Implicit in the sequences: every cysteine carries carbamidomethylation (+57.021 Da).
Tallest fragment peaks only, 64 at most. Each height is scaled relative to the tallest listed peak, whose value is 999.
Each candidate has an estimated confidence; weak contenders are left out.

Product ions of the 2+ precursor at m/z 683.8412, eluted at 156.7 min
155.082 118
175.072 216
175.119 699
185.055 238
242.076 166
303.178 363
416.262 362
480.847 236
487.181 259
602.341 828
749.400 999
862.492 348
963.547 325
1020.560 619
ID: DSGSGTLFWLQR
Conf.: very high
Modified residues: none | Chemical formula: C61H91N17O19 | Error: +0.1 ppm | Explained intensity: 77% | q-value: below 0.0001 | Neutral mass: 1365.668 Da | Stretches of unproven order: D1-S4, L7-F8
Annotated peaks: a2 175.072, y1 175.119, b2-H2O 185.055, b3-H2O 242.076, y2 303.178, y3 416.262, b6-H2O 487.181, y4 602.341, y6 862.492, y7 963.547, y8 1020.560

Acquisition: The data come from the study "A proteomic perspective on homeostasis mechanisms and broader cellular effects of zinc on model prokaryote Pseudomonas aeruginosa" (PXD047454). The sample under study is from Pseudomonas aeruginosa PAO1. Experimental condition: material: cells; medium: M9 minimal medium; time: 16 h (mid-log phase). The digesting enzyme was trypsin. Measurements were performed with Q Exactive as the instrument.